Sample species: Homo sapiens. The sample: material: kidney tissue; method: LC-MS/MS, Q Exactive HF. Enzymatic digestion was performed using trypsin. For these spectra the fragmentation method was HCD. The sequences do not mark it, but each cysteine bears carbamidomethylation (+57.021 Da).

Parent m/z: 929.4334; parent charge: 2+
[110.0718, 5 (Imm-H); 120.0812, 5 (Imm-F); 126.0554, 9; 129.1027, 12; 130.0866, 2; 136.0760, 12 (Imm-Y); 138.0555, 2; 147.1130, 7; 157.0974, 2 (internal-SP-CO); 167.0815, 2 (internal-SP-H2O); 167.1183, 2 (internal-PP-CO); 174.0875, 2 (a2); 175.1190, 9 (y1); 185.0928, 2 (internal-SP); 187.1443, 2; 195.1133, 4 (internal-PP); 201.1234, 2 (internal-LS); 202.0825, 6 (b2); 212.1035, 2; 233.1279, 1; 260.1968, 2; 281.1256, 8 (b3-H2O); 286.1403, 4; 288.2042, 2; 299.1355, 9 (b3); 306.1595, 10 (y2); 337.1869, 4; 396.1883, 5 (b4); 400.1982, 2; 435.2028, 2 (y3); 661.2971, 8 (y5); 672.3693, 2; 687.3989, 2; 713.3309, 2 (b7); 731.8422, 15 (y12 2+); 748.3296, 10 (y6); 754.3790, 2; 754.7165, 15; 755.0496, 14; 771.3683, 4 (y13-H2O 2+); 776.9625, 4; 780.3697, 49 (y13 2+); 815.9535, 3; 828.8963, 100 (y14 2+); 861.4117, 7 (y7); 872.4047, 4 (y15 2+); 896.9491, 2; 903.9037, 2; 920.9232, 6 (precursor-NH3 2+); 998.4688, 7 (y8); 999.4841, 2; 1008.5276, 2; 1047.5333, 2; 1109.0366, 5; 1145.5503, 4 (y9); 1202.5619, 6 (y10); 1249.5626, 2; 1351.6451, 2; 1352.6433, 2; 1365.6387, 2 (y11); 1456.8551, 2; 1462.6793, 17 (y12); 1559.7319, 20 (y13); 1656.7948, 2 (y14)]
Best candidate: NSPPPYGFHLSPEEMR, 0.99
Modifications: none; Chemical formula: C83H120N22O25S; Calculated monoisotopic mass: 1856.8516 Da; Precursor mass error: +0.4 ppm; Share of listed intensity explained: 75%; Cleavages seen: 14 of 15; Protein match: Rhomboid-related protein 4 (RHBDD1, Q8TEB9); Location: 290-305; Observed mass: 1856.852 Da